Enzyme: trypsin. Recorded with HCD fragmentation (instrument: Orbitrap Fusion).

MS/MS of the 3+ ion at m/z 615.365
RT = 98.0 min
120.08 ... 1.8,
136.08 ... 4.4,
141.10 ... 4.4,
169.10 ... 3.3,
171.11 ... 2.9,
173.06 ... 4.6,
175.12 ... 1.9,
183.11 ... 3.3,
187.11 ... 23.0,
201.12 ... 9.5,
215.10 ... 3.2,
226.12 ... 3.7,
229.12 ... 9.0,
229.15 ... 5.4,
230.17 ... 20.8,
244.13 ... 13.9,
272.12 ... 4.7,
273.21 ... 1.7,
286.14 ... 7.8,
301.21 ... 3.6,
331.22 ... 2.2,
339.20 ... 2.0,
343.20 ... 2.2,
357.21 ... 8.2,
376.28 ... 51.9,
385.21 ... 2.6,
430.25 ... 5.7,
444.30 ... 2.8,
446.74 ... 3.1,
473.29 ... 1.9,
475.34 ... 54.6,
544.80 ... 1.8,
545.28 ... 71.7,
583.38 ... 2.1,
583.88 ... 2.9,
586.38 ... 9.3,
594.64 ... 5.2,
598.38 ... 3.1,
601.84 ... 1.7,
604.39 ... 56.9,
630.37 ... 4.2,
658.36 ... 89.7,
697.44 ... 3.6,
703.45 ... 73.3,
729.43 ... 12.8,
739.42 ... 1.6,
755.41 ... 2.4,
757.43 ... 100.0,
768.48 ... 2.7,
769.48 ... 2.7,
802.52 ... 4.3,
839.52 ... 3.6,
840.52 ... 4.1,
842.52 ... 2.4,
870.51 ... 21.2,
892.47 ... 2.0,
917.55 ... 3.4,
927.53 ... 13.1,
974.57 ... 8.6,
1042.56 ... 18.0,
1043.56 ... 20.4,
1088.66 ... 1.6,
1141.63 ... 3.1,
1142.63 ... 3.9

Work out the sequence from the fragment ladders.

For the precursor at m/z 615.365 in charge state 3+, the neutral mass is 1843.073 Da.

Reading the y ions from the C-terminus, with water plus a proton (19.018) as the start:
y1 376.28: +357.26 = K(+229.16)
y2 475.34: +99.06 = V
y3 604.39: +129.05 = E
y4 703.45: +99.06 = V
y5 802.52: +99.07 = V
y6 917.55: +115.03 = D
y7 974.57: +57.02 = G
Mass difference, last y ion to MH+: 869.51 = a gap of unknown composition

b series, N-terminal end first, starting from the mass of a proton (1.007):
b1 301.21: +300.20 = A with the terminal +229.16
b2 430.25: +129.04 = E
b3 545.28: +115.03 = D
b4 658.36: +113.08 = L/I
b5 757.43: +99.07 = V
b6 870.51: +113.08 = L/I
b7 927.53: +57.02 = G
b8 1042.56: +115.03 = D
b9 1141.63: +99.07 = V

Peptide match [TMT6plex]-AEDLVLGDVVEVK[TMT6plex]; calc. mass 1843.071 Da. The steps do not tell L from I, so the letters chosen there are not shown by the ladders.

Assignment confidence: confident
Matched peaks: 376.28 is y1+ | 475.34 is y2+ | 604.39 is y3+ | 703.45 is y4+ | 802.52 is y5+ | 917.55 is y6+ | 974.57 is y7+ | 301.21 is b1+ | 430.25 is b2+ | 545.28 is b3+ | 658.36 is b4+ | 757.43 is b5+ | 870.51 is b6+ | 927.53 is b7+ | 1042.56 is b8+ | 1141.63 is b9+ | 586.38 is y3-H2O+ | 739.42 is b5-H2O+ | 273.21 is a1+ | 630.37 is a4+ | 729.43 is a5+ | 842.52 is a6+ | 171.11 is internal LG | 173.06 is internal GD | 187.11 is internal DV-CO | 201.12 is internal DL-CO | 215.10 is internal DV | 229.12 is internal DL | 272.12 is internal GDV | 286.14 is internal LGD | 385.21 is internal VLGD | 230.17 is cleaved tag | 1043.56 is b8+ M+1 | 1142.63 is b9+ M+1